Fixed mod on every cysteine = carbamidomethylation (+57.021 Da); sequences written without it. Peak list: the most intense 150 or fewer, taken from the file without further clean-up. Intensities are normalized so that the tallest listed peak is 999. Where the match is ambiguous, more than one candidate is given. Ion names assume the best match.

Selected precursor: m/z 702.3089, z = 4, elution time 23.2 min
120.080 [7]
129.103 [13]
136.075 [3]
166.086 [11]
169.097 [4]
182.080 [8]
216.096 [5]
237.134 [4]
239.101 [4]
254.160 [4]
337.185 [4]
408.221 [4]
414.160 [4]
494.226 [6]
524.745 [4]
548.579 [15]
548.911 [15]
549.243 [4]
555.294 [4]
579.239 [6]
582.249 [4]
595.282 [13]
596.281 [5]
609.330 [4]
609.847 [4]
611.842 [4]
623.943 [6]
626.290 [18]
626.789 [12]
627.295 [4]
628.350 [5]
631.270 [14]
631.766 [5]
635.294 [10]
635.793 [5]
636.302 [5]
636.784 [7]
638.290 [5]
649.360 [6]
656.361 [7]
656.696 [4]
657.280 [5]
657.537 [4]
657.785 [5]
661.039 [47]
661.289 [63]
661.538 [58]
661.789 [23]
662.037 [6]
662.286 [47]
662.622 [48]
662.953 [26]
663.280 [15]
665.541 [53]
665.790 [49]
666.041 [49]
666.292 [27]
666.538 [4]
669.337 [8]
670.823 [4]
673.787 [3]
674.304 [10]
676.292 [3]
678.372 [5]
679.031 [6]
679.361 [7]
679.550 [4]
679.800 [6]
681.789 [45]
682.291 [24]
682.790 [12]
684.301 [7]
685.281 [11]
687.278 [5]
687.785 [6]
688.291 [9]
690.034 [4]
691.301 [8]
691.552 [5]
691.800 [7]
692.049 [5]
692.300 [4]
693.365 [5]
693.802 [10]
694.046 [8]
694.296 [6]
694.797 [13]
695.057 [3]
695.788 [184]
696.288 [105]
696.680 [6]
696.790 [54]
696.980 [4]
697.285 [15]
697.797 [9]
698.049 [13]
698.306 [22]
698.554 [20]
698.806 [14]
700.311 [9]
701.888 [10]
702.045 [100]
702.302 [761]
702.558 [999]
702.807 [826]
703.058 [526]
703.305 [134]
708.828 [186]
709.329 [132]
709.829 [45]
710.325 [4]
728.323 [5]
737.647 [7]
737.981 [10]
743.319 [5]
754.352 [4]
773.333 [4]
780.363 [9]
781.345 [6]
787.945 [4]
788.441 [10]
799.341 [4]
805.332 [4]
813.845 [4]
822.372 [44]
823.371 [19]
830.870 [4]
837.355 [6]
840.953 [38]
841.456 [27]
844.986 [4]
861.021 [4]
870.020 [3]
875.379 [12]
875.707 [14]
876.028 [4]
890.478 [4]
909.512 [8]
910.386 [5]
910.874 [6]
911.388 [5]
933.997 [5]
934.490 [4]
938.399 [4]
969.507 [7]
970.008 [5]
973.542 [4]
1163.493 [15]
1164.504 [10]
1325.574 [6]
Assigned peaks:
120.080 imm(F)
166.086 y1
254.160 internal PR
414.160 internal PSGGD
494.226 b8²⁺
548.579 b13³⁺
548.911 b13³⁺ M+1
549.243 b13³⁺ M+2
579.239 y6
582.249 y11²⁺
595.282 internal PRPED
596.281 internal PRPED M+1
623.943 b15³⁺
631.270 b10²⁺
631.766 b10²⁺ M+1
687.278 b11-NH3²⁺
687.785 b11-NH3²⁺ M+1
688.291 b11-NH3²⁺ M+2
691.301 b17³⁺
695.788 b11²⁺
696.288 b11²⁺ M+1
696.790 b11²⁺ M+2
698.049 p-NH3⁴⁺
698.306 p-NH3⁴⁺ M+1
698.554 p-NH3⁴⁺ M+2
698.806 p-NH3⁴⁺ M+3
700.311 y13-NH3²⁺
702.302 p⁴⁺
702.558 p⁴⁺ M+1
702.807 p⁴⁺ M+2
703.058 p⁴⁺ M+3
708.828 y13²⁺
709.329 y13²⁺ M+1
709.829 y13²⁺ M+2
710.325 y13²⁺ M+3
728.323 b6-NH3
813.845 b13-NH3²⁺
822.372 y8
823.371 y8 M+1
910.386 y16²⁺
1163.493 y11
1164.504 y11 M+1
Best hit: ARRNSCNQCNEPRPEDSRPSGGDF [good, 90%]
Modified residues: only the fixed ones
Chemical formula: C109H172N42O42S2
Error: +0.3 ppm
Explained intensity: 74%
Bond coverage: 9 of 23
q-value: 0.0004
Taxon: Homo sapiens
Measured neutral mass: 2805.206 Da

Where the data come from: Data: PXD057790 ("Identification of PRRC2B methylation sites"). Organism(s): Homo sapiens. Protein cleavage by chymotrypsin. Note that the data were acquired on Q Exactive with HCD fragmentation.